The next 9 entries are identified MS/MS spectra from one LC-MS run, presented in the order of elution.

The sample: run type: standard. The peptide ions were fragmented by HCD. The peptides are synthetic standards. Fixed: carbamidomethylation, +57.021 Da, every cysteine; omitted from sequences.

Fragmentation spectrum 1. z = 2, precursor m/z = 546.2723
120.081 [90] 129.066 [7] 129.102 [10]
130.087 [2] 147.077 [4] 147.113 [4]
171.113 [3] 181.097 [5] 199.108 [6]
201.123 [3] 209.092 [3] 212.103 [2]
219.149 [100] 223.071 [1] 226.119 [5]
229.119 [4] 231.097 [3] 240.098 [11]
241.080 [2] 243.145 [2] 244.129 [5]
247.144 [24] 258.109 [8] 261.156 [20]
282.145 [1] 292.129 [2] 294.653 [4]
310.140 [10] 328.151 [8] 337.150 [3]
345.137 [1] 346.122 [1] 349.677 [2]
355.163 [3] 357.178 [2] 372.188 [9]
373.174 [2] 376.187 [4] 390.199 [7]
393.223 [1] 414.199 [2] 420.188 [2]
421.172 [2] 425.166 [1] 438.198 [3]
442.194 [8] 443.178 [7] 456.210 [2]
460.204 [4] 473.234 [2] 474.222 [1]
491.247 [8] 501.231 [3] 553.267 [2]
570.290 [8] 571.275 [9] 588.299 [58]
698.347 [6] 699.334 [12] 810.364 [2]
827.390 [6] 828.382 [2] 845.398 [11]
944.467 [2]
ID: FVEQPTENK, 99%
Chemical formula: C48H74N12O17
Matched intensity: 90%
Bonds covered: 8 of 8
Residues whose order the peaks leave open: none
Assigned peaks:
219.149	a2
120.081	imm(F)
588.299	y5
247.144	b2
261.156	y2
699.334	y6-NH3
240.098	int EQ-H2O
845.398	y7
310.140	int PTE-H2O
129.102	y1-H2O
571.275	y5-NH3
372.188	y3-H2O
570.290	y5-H2O
442.194	int PTEN
258.109	int EQ
491.247	y4
328.151	int PTE
390.199	y3
199.108	int PT
698.347	y6-H2O
827.390	y7-H2O
181.097	int PT-H2O
226.119	int QP
244.129	y2-NH3
294.653	y5^2
376.187	b3
229.119	int VE
147.113	y1
337.150	int EQP-H2O
231.097	int TE
171.113	int PT-CO
201.123	int VE-CO
355.163	int EQP
944.467	y8
473.234	y4-H2O
349.677	y6-H2O^2
373.174	y3-NH3
130.087	y1-NH3
243.145	y2-H2O
414.199	y7-H2O^2
456.210	int EQPT
357.178	int VEQ
474.222	y4-NH3

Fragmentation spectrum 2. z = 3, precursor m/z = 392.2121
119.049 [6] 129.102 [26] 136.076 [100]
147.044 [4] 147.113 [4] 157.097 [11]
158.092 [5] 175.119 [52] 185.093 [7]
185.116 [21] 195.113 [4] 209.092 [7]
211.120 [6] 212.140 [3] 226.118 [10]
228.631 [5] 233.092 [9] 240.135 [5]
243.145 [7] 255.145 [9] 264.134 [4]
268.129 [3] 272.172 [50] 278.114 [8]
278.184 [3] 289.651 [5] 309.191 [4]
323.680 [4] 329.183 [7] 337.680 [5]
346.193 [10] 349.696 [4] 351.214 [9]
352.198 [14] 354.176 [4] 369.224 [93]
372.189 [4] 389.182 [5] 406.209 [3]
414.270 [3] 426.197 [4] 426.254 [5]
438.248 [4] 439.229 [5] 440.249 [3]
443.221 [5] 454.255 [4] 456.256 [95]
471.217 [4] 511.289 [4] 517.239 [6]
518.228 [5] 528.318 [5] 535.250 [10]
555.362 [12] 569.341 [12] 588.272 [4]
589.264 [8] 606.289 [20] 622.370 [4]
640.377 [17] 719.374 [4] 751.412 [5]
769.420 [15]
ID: YNKEALSPPR, 99%
Chemical formula: C52H83N15O16
Matched intensity: 79%
Bonds covered: 8 of 9
Residues whose order the peaks leave open: Y1-N2
Assigned peaks:
136.076	imm(Y)
456.256	y4
369.224	y3
175.119	y1
272.172	y2
185.116	y3^2
606.289	b5
640.377	y6
769.420	y7
352.198	y3-NH3
569.341	y5
157.097	int SP-CO
535.250	b4
255.145	y2-NH3
351.214	y3-H2O
589.264	b5-NH3
278.114	b2
185.093	int SP
243.145	int NK
329.183	int KEA
517.239	b4-H2O
751.412	y7-H2O
158.092	y1-NH3
518.228	b4-NH3
389.182	b3-NH3
439.229	y4-NH3
228.631	y4^2
372.189	int NKE
588.272	b5-H2O
719.374	b6
438.248	y4-H2O
622.370	y6-H2O
354.176	int NKE-H2O
195.113	int PP
268.129	b4^2
406.209	b3

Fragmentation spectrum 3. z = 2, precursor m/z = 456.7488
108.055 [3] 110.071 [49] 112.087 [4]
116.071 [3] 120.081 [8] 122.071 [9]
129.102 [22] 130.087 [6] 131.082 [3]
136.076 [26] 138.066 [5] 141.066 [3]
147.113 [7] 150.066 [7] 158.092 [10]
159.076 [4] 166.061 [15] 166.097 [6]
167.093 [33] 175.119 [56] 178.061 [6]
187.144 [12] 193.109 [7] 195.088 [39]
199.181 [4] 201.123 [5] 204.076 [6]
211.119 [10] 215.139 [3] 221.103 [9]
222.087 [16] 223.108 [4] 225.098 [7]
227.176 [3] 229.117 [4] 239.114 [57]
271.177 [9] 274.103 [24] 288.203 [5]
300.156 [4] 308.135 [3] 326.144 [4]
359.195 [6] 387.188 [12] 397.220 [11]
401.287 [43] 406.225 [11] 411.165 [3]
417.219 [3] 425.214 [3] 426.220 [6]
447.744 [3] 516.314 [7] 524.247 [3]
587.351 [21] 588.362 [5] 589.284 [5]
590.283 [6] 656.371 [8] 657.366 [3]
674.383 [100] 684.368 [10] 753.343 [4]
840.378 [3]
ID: THSADLLR, 99%
Chemical formula: C38H65N13O13
Matched intensity: 62%
Bonds covered: 7 of 7
Residues whose order the peaks leave open: none
Assigned peaks:
674.383	y6
239.114	b2
175.119	y1
110.071	imm(H)
401.287	y3
274.103	int SAD
587.351	y5
387.188	int SADL
406.225	y7^2
397.220	y7-H2O^2
211.119	a2
158.092	y1-NH3
271.177	y2-NH3
221.103	b2-H2O
656.371	y6-H2O
516.314	y4
225.098	int HS
288.203	y2
201.123	int DL-CO
199.181	int LL-CO
326.144	b3
159.076	int SA
300.156	int ADL
229.117	int DL
112.087	imm(R-NH3)
227.176	int LL
411.165	int HSAD
308.135	b3-H2O
131.082	int SA-CO
447.744	precursor-H2O^2
141.066	int SA-H2O

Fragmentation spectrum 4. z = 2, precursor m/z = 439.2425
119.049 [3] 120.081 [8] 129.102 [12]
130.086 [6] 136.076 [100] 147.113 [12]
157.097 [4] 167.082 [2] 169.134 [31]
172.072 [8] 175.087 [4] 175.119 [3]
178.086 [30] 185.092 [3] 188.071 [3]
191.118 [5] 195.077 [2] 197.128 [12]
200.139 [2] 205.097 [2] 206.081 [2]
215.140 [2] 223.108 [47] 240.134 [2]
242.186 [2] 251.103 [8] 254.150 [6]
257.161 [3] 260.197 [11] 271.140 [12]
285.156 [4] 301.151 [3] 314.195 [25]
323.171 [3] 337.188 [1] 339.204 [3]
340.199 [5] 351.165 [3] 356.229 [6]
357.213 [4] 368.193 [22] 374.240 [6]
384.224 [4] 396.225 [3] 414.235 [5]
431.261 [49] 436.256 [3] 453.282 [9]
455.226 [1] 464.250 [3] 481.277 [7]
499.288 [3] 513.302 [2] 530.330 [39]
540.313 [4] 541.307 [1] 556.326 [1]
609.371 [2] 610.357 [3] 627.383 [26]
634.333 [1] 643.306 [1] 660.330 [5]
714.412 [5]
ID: YSPVGNLK, 99%
Chemical formula: C40H64N10O12
Matched intensity: 79%
Bonds covered: 7 of 7
Residues whose order the peaks leave open: none
Assigned peaks:
136.076	imm(Y)
431.261	y4
223.108	a2
530.330	y5
169.134	int PV-CO
627.383	y6
314.195	y6^2
368.193	int PVGN
197.128	int PV
271.140	int VGN
129.102	y1-H2O
147.113	y1
260.197	y2
172.072	int GN
251.103	b2
481.277	int PVGNL
130.086	y1-NH3
374.240	y3
356.229	y3-H2O
254.150	int PVG
414.235	y4-NH3
714.412	y7
285.156	int GNL
357.213	y3-NH3
157.097	int VG
384.224	int VGNL
610.357	y6-NH3
185.092	int SP
242.186	y2-H2O
513.302	y5-NH3
167.082	int SP-H2O

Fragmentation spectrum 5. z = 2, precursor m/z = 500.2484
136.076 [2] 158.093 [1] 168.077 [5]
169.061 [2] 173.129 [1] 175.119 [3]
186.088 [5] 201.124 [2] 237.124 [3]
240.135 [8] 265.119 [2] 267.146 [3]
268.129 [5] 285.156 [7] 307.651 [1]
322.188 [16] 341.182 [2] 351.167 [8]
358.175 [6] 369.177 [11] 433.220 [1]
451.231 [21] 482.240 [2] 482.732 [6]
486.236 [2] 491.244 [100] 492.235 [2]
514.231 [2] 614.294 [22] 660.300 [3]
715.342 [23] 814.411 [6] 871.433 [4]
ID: QGVTYEFR, 99%
Chemical formula: C45H66N12O14
Matched intensity: 89%
Bonds covered: 7 of 7
Residues whose order the peaks leave open: none
Assigned peaks:
491.244	precursor-H2O^2
715.342	y5
614.294	y4
451.231	y3
322.188	y2
369.177	b4-NH3
285.156	b3
358.175	y5^2
814.411	y6
268.129	b3-NH3
168.077	b2-H2O
186.088	b2
871.433	y7
175.119	y1
237.124	int TY-CO
660.300	b6-H2O
267.146	b3-H2O
201.124	int VT
169.061	b2-NH3
265.119	int TY
136.076	imm(Y)
173.129	int VT-CO
158.093	a2
433.220	y3-H2O
307.651	y4^2

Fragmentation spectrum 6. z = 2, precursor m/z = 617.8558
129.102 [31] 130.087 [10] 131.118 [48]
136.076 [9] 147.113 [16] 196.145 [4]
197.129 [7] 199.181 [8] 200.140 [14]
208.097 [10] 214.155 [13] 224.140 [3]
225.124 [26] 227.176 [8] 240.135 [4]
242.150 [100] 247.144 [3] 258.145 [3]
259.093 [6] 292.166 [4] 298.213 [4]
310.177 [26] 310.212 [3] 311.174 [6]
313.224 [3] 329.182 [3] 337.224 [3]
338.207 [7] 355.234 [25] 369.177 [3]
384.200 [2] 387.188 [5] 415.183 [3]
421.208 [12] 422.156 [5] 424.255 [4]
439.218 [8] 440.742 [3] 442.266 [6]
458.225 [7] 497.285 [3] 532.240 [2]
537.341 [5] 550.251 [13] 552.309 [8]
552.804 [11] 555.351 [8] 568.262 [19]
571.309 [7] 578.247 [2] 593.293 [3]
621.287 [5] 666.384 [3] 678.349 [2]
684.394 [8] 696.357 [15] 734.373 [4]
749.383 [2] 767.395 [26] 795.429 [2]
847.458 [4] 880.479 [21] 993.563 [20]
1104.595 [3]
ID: LQLLAKEEYK, 99%
Chemical formula: C57H95N13O17
Matched intensity: 80%
Bonds covered: 8 of 9
Residues whose order the peaks leave open: L1-Q2
Assigned peaks:
242.150	b2
129.102	y1-H2O
310.177	y2
225.124	b2-NH3
767.395	y6
355.234	b3
880.479	y7
993.563	y8
568.262	y4
147.113	y1
696.357	y5
200.140	int AK
214.155	a2
550.251	y4-H2O
421.208	y3-H2O
552.804	y9-NH3^2
130.087	y1-NH3
136.076	imm(Y)
439.218	y3
552.309	y9-H2O^2
227.176	int LL
199.181	int LL-CO
338.207	b3-NH3
458.225	int AKEE
311.174	int AKE-H2O
259.093	int EE
442.266	int LAKE
387.188	int KEE
422.156	int EEY
240.135	int KE-H2O
292.166	y2-H2O
298.213	int LLA
440.742	y7^2
329.182	int AKE
224.140	b2-H2O
497.285	y8^2
1104.595	y9-NH3
313.224	int LAK
369.177	int KEE-H2O
337.224	b3-H2O
258.145	int KE
749.383	y6-H2O
678.349	y5-H2O
384.200	y6^2

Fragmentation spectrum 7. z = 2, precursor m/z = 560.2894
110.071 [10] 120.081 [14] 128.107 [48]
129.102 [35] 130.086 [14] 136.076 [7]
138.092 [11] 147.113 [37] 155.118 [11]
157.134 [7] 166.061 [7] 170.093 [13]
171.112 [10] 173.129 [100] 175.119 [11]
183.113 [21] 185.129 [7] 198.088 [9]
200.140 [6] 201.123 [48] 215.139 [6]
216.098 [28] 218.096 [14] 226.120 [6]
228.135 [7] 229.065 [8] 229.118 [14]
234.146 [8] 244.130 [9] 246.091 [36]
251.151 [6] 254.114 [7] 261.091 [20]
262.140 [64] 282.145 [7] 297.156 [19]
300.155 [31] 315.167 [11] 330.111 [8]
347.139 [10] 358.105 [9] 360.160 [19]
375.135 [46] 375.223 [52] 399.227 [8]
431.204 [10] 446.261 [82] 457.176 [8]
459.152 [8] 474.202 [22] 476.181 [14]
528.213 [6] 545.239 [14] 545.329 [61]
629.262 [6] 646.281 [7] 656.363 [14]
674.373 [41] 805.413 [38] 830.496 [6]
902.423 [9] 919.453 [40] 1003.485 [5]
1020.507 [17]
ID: VTNMEVALDK, 99%
Chemical formula: C47H82N12O17S
Matched intensity: 79%
Bonds covered: 9 of 9
Residues whose order the peaks leave open: none
Assigned peaks:
173.129	a2
446.261	y4
262.140	y2
545.329	y5
375.223	y3
201.123	b2
375.135	int NME
674.373	y6
919.453	y8
805.413	y7
147.113	y1
246.091	int NM
129.102	y1-H2O
300.155	int EVA
216.098	int TN
474.202	int NMEV
183.113	b2-H2O
261.091	int ME
360.160	int MEV
297.156	b3-H2O
1020.507	y9
476.181	int TNME
229.118	int EV
130.086	y1-NH3
218.096	int NM-CO
656.363	y6-H2O
315.167	b3
171.112	int VA
347.139	int TNM
244.130	y2-H2O
198.088	int TN-H2O
902.423	y8-NH3
399.227	int VALD
185.129	int AL
282.145	int EVA-H2O
157.134	int AL-CO
1003.485	y9-NH3

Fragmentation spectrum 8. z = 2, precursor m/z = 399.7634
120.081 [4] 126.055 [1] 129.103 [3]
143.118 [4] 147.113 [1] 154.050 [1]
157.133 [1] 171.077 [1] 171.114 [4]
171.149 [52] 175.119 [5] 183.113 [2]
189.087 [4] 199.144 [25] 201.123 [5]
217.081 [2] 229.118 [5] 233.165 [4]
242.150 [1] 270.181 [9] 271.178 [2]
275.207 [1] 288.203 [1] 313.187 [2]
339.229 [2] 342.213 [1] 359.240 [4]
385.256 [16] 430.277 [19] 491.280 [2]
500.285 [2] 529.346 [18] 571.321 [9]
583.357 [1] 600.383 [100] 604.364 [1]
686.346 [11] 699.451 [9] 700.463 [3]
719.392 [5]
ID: VVAVAALR, 99%
Chemical formula: C36H67N11O9
Matched intensity: 74%
Bonds covered: 7 of 7
Residues whose order the peaks leave open: none
Assigned peaks:
600.383	y6
171.149	a2
199.144	b2
430.277	y4
529.346	y5
270.181	b3
699.451	y7
175.119	y1
171.114	int VA
143.118	int VA-CO
359.240	y3
271.178	y2-NH3
313.187	int AVAA
342.213	y3-NH3
242.150	int AVA
288.203	y2
583.357	y6-NH3

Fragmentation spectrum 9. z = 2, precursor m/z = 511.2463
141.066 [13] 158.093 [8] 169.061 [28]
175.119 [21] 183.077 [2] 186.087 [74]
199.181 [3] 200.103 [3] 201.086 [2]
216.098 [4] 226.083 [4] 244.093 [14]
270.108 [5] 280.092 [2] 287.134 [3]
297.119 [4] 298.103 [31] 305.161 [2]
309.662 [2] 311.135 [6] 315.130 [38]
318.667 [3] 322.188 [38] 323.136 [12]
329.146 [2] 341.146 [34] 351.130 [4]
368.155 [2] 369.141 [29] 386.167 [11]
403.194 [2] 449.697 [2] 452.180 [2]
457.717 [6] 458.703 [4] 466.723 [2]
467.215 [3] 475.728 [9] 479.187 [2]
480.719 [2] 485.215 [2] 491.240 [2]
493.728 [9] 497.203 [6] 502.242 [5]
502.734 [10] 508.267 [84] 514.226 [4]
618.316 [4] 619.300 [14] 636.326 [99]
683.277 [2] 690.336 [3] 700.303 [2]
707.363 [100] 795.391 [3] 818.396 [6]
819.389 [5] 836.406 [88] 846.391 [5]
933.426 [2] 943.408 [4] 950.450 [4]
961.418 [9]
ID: ANEAQWFR, 99%
Chemical formula: C46H64N14O13
Matched intensity: 85%
Bonds covered: 7 of 7
Residues whose order the peaks leave open: none
Assigned peaks:
707.363	y5
636.326	y4
836.406	y6
508.267	y3
186.087	b2
315.130	b3
322.188	y2
298.103	b3-NH3
369.141	b4-NH3
169.061	b2-NH3
175.119	y1
619.300	y4-NH3
244.093	int NE
386.167	b4
502.734	precursor-NH3^2
475.728	y7^2
158.093	a2
818.396	y6-H2O
497.203	b5-NH3
311.135	int EAQ-H2O
502.242	precursor-H2O^2
950.450	y7
514.226	b5
618.316	y4-H2O
297.119	b3-H2O
216.098	int NE-CO
226.083	int NE-H2O
690.336	y5-NH3
467.215	y7-NH3^2
287.134	a3
318.667	y4^2
200.103	int AQ
466.723	y7-H2O^2
683.277	b6-NH3
933.426	y7-NH3
183.077	int EA-H2O
700.303	b6
491.240	y3-NH3
201.086	int EA
368.155	b4-H2O
329.146	int EAQ
305.161	y2-NH3